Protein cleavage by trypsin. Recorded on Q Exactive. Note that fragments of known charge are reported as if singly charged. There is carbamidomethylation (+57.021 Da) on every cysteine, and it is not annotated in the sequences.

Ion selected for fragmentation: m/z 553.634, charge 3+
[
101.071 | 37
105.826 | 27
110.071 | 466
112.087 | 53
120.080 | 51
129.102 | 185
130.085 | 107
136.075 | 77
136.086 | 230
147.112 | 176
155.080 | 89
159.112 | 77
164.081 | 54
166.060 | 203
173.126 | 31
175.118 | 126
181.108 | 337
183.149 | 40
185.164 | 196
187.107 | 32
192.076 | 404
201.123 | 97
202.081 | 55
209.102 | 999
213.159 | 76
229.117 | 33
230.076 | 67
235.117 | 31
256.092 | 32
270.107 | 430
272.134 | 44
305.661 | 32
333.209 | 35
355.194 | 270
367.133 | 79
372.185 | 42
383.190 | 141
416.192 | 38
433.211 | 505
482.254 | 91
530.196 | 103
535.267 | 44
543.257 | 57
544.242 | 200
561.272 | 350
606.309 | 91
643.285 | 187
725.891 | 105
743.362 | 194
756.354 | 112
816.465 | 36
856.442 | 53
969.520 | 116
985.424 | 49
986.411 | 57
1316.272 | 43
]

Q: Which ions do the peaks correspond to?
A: [(147.112, "y1"), (333.209, "y3"), (535.267, "y5"), (606.309, "y6"), (743.362, "y7"), (372.185, "y7^2"), (856.442, "y8"), (969.520, "y9"), (725.891, "y14^2"), (209.102, "b2"), (129.102, "y1-H2O"), (130.085, "y1-NH3"), (181.108, "a2"), (270.107, "int. PGD"), (383.190, "int. PGDI"), (482.254, "int. PGDIV"), (110.071, "immonium H")]

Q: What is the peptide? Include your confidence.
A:
1. AHPGDIVLLHASDSVK (confidence 0.99)

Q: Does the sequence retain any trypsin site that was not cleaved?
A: Missed cleavages: none.

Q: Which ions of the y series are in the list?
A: y1, y3, y5, y6, y7, y8, y9 and y14.